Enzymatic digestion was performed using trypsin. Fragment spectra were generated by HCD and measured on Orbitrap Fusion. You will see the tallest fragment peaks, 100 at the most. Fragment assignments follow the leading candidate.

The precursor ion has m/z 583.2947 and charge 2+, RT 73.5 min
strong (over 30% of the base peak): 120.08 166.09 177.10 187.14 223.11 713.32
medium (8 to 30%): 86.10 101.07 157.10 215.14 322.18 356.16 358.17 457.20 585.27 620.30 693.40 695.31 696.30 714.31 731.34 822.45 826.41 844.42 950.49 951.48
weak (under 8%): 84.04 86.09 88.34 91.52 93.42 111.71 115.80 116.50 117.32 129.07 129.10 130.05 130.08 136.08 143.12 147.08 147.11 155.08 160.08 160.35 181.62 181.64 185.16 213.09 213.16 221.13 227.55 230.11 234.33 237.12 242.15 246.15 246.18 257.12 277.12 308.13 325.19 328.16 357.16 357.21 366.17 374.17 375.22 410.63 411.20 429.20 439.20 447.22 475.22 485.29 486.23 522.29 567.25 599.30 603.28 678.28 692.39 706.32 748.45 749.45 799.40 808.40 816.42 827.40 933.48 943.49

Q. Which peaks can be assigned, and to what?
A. imm(Q-17) (84.04), imm(L/I) (86.10), imm(Q) (101.07), imm(F) (120.08), int. GA (129.07), int. VG-28 (129.10), int. VG (157.10), y1 (166.09), int. IV-28 (185.16), int. IV (213.16), y2 (223.11), int. TQ (230.11), int. QI (242.15), int. QQ (257.12), y3 (322.18), b5-18 (356.16), int. TQQ (358.17), b5 (374.17), a6 (447.22), b6-18 (457.20), b6 (475.22), b7-18 (585.27), b7 (603.28), b8-18 (713.32), b8-17 (714.31), b8 (731.34), a9 (816.42), b9-18 (826.41), b9-17 (827.40), b9 (844.42), b10 (943.49)

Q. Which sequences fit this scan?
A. SGTGATQQIVGF [0.99]

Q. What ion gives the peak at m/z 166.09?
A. At m/z 166.09: y1, corresponding to the last residue (F), charge 1+.

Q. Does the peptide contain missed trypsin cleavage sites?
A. No missed sites.